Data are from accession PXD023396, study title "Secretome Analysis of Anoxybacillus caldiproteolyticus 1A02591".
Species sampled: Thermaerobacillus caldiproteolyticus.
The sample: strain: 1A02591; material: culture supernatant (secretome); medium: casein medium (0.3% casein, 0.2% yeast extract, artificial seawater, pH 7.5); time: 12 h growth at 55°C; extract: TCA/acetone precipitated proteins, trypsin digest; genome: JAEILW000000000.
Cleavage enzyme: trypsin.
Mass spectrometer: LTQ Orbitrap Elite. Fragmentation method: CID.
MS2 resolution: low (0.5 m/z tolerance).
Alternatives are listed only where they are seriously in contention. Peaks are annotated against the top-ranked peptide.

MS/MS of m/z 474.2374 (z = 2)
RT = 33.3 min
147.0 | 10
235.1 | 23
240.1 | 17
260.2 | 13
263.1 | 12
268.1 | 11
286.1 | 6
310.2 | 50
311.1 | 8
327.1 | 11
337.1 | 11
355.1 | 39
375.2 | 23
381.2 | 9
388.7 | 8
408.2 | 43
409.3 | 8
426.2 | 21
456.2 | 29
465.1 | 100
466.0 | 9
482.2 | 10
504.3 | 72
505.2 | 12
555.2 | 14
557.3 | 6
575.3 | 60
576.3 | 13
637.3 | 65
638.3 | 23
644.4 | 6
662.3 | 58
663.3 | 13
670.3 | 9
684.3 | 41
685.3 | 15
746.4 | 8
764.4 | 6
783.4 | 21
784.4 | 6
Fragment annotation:
147.0: y1 +K
260.2: y2 +I
375.2: y3 +D
504.3: y4 +E
575.3: y5 +A
662.3: y6 +S
381.2: y7 2+ +V
286.1: b3 +EGV
557.3: y5-H2O
644.4: y6-H2O
268.1: b3-H2O
355.1: b4-H2O
426.2: b5-H2O
555.2: b6-H2O
670.3: b7-H2O
783.4: b8-H2O
465.1: prec-H2O 2+
505.2: y4 isotope
576.3: y5 isotope
663.3: y6 isotope
Putative peptide: EGVSAEDIK
Est. probability: 99%
Modifications: none; Formula: C39H66N10O17; Monoisotopic mass: 946.4607 Da; Matched intensity: 56%; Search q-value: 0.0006; From protein: Aspartate-semialdehyde dehydrogenase (asd, A0A7W0BXE3); Location: 262-270; Protein's organism: Thermaerobacillus caldiproteolyticus; Precursor neutral mass: 946.460 Da